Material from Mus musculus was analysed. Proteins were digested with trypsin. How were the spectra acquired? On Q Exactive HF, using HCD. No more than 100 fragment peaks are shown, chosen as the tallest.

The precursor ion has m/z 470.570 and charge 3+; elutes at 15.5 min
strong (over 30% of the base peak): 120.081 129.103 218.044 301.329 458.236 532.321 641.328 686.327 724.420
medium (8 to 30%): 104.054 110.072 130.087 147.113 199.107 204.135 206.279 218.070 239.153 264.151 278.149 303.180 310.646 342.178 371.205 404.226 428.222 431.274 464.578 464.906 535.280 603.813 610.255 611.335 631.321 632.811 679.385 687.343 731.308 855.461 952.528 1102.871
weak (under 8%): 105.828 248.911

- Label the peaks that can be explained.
  imm(F)	120.081
y1-18	129.103
y4	532.321
y5	679.385
b6	731.308
y10-17^2	631.321
y1-17	130.087
imm(M)	104.054
y3	431.274
y6^2	404.226
y1	147.113

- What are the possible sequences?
  MERDAQFTQRK (prob. 99%)
Likely interfering peptide: RVDSPMLNRHGK, charge 3, m/z 470.59; its peaks: y2 204.135, b3 371.205, b4 458.236, y5 611.335, b6 686.327, y6 724.420, y7 855.461